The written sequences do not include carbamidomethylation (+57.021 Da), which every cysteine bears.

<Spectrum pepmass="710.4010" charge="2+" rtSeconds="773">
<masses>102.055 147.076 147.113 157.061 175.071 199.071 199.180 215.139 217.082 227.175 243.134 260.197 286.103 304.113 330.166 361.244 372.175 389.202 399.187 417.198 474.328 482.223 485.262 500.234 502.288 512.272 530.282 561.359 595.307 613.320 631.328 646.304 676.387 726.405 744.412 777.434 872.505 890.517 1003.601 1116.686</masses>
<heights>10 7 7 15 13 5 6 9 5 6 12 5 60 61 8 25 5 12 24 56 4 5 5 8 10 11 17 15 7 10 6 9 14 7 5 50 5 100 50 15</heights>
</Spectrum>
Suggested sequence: SSELIITDSITLK
Confidence: 0.99
Formula: C62H110N14O23
Error: +0.4 ppm
Explained intensity: 92%
Marked peaks: y1+ (147.113); y2+ (260.197); y3+ (361.244); y4+ (474.328); y5+ (561.359); y6+ (676.387); y7+ (777.434); y8+ (890.517); y9+ (1003.601); y10+ (1116.686); b2+ (175.071); b3+ (304.113); b4+ (417.198); b5+ (530.282); b7+ (744.412); y8-H2O+ (872.505); b2-H2O+ (157.061); b3-H2O+ (286.103); b4-H2O+ (399.187); b5-H2O+ (512.272); b7-H2O+ (726.405); a2+ (147.076); a4+ (389.202); a5+ (502.288); SE-H2O internal (199.071); LI-CO internal (199.180); IT internal (215.139); SE internal (217.082); LI internal (227.175); EL internal (243.134); SEL internal (330.166); E immonium (102.055)

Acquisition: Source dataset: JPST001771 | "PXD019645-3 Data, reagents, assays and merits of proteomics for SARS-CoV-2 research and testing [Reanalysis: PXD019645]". The protease used was trypsin. Analysis was carried out on Orbitrap Fusion Lumos.